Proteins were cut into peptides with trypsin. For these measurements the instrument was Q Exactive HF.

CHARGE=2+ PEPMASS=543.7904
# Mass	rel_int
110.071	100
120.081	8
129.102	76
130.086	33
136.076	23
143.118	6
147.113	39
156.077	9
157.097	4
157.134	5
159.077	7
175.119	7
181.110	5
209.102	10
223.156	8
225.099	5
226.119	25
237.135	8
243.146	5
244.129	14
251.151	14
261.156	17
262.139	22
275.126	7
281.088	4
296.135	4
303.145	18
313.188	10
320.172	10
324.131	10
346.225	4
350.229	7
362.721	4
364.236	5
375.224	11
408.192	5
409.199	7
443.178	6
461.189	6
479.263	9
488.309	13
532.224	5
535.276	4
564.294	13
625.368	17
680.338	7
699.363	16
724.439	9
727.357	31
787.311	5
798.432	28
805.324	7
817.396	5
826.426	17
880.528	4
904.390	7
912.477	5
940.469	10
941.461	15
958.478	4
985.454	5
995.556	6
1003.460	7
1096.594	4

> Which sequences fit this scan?
YRPFYVNK (confident, 99%)

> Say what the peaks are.
120.08  imm. F
129.10  y1-18
130.09  y1-17
136.08  imm. Y
147.11  y1
243.15  y2-18
244.13  y2-17
261.16  y2
303.15  b2-17
320.17  b2
408.19  int. PFY
535.28  precursor-17^2
564.29  b4
699.36  a5
727.36  b5
798.43  a6
826.43  b6
912.48  a7
940.47  b7

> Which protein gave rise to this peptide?
Tripartite motif-containing protein 29 (TRIM29, Q14134), residues 571 to 578.

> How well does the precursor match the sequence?
The calculated m/z is 543.7902, so the error is +0.4 ppm.

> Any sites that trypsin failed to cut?
Count: 0.